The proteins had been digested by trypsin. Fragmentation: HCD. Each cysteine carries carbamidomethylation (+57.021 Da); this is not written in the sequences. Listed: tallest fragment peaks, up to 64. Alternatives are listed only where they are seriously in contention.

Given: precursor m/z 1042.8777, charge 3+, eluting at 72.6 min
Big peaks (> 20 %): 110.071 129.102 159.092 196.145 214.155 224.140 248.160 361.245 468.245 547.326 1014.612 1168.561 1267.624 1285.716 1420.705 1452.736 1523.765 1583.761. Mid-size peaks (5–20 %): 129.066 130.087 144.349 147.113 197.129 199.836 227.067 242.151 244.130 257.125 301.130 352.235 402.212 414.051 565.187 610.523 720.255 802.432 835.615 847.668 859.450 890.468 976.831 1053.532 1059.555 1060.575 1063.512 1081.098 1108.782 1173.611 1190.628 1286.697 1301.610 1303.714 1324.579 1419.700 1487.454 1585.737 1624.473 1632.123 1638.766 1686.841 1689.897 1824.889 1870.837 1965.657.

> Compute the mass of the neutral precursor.
Applying (m/z − 1.00728) × 3 yields 3125.611 Da.

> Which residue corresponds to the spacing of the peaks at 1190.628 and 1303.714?
The separation is 113.086, consistent with leucine or isoleucine (L/I) at residue mass 113.084.

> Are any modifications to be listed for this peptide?
No, none to report.

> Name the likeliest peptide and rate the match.
QLKDKTEFSIIHYAGKVDYNASAWLTK
Confidence: 99%

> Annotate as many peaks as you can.
  129.102 y1-H2O
  110.071 H immonium
  248.160 y2
  159.092 W immonium
  214.155 a2
  547.326 y4
  1267.624 y11
  1452.736 y13
  1168.561 y10
  224.140 b2-H2O
  1523.765 y14
  1285.716 b11-H2O
  468.245 b4-NH3
  361.245 y3
  301.130 int(HY)
  352.235 b3-H2O
  1173.611 b10-NH3
  1190.628 b10
  1686.841 y15
  1053.532 y9
  147.113 y1
  1286.697 b11-NH3
  130.087 y1-NH3
  242.151 b2
  1059.555 b9-H2O
  890.468 y8
  802.432 b13^2
  129.066 int(AG)
  1303.714 b11
  244.130 int(KD)